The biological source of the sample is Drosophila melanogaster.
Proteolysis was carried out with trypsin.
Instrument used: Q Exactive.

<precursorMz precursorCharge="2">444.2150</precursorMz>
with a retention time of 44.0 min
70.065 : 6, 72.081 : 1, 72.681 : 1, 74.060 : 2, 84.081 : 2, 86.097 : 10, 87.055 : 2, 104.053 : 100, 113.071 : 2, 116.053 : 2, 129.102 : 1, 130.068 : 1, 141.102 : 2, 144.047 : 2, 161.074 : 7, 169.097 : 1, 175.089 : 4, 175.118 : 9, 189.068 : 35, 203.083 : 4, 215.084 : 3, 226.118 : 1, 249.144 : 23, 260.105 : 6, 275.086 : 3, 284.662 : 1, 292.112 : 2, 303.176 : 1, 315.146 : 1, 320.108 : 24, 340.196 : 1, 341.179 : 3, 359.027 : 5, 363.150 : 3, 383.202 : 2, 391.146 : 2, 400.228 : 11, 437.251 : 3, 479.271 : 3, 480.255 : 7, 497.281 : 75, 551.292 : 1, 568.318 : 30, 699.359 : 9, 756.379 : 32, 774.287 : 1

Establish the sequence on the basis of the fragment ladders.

Neutral mass 886.415 Da (precursor m/z 444.2150, 2+).

From the C-terminus, the y series, with water plus one proton (19.018) as its origin:
y1 175.118: +156.100 = R
y2 303.176: +128.058 = Q
y3 400.228: +97.052 = P
y4 497.281: +97.053 = P
y5 568.318: +71.037 = A
y6 699.359: +131.041 = M
y7 756.379: +57.020 = G
Whole peptide (MH+) minus the last y ion: 131.04 = M

Start at 1.007 (a proton) and follow the b series from the N-terminus:
b2 189.068: +188.061 = a mass that would fit G + M, or S + T
b3 320.108: +131.040 = M
b4 391.146: +71.038 = A

matched_peptide = MGMAPPQR; calculated_mass = 886.415 Da.

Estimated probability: 0.99
Assignments: {"Imm-P": 70.065, "Imm-M": 104.053, "int(AP-CO)": 141.102, "a(2)": 161.074, "int(AP)": 169.097, "int(MA-CO)": 175.089, "y(1)": 175.118, "b(2)": 189.068, "int(MA)": 203.083, "int(PQ)": 226.118, "y(4)²⁺": 249.144, "int(GMA)": 260.105, "y(5)²⁺": 284.662, "a(3)": 292.112, "y(2)": 303.176, "b(3)": 320.108, "a(4)": 363.150, "y(3)-NH3": 383.202, "b(4)": 391.146, "y(3)": 400.228, "y(4)-H2O": 479.271, "y(4)-NH3": 480.255, "y(4)": 497.281, "y(5)-NH3": 551.292, "y(5)": 568.318, "y(6)": 699.359, "y(7)": 756.379}